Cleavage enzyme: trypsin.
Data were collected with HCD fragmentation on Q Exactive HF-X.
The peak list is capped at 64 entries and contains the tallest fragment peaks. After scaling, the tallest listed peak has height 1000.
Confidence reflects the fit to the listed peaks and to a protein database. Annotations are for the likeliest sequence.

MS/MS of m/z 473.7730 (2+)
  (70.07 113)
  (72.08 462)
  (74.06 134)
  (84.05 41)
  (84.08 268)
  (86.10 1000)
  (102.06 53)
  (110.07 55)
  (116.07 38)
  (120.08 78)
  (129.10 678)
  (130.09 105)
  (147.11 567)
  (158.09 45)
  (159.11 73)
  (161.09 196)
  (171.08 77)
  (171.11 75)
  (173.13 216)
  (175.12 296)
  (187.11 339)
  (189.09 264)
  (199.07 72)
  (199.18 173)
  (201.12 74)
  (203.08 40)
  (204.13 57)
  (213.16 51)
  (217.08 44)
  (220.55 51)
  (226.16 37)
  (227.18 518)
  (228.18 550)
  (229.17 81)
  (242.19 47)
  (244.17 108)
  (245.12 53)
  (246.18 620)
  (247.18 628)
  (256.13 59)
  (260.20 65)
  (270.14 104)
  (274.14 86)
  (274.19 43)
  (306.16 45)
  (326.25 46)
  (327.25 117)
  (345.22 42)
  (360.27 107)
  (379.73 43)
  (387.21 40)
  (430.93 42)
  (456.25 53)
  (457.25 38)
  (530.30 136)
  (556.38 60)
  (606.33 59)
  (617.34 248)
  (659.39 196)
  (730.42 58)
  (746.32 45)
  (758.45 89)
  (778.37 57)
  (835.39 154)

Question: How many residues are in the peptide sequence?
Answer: 9 amino acid residues.

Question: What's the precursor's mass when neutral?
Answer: First m/z − 1.00728, then × 2: 945.531 Da.

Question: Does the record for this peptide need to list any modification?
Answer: No, there is none to report.

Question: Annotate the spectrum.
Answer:
- y1, 147.11
- y2, 244.17
- y5, 556.38
- y6, 659.39
- y7, 758.45
- y7(2+), 379.73
- b2, 189.09
- y1-H2O, 129.10
- y1-NH3, 130.09
- y2-H2O, 226.16
- b2-H2O, 171.08
- b3-H2O, 270.14
- a1, 74.06
- a2, 161.09
- int. VCAL, 387.21
- imm P, 70.07
- imm V, 72.08
- imm K-NH3, 84.08
- imm L/I, 86.10

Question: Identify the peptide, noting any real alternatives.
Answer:
#1 TSVCALKPK (confidence 99%)
Probably mixed in: ESLSGQAVR, charge 2, m/z 473.75; its peaks: y1 175.12, b2 217.08, y2 274.19, y3 345.22, y5 530.30, y6 617.34, y7 730.42